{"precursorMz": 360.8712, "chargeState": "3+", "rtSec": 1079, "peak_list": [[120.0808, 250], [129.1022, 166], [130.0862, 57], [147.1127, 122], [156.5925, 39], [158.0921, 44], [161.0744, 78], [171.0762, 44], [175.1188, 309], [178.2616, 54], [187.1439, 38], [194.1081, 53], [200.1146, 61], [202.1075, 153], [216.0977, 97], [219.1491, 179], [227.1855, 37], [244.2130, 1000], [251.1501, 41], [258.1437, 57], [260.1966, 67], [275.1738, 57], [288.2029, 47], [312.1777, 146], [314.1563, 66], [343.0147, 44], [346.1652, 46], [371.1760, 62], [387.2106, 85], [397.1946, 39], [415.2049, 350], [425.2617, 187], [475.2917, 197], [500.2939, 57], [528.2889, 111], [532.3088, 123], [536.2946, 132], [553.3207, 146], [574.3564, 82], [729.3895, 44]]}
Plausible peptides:
* [Carbamyl]-RNTLQLHR (confidence 0.85)
Modified residues: carbamylation on the N-terminus | Molecular formula: C44H77N19O13 | Monoisotopic mass: 1079.5948 Da | Share of listed intensity explained: 36% | Source protein: Large ribosomal subunit protein eL15 (Rpl15, Q9CZM2) | Order not shown by the fragments: none
Assigned peaks: 156.5925 is y2++, 158.0921 is y1-NH3+, 175.1188 is y1+, 200.1146 is b1+, 312.1777 is y2+, 314.1563 is b2+, 387.2106 is a3+, 397.1946 is b3-H2O+, 415.2049 is b3+, 425.2617 is y3+, 500.2939 is a4+, 528.2889 is b4+, 536.2946 is y4-NH3+, 553.3207 is y4+

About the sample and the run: Taxonomy: Mus musculus. Sample details: material: liver; time: adult; extract: 80S ribosome (monosome) proteins. Proteins were subjected to digestion with trypsin. Mass spectrometer: Orbitrap Fusion Lumos. Fragmentation method: HCD.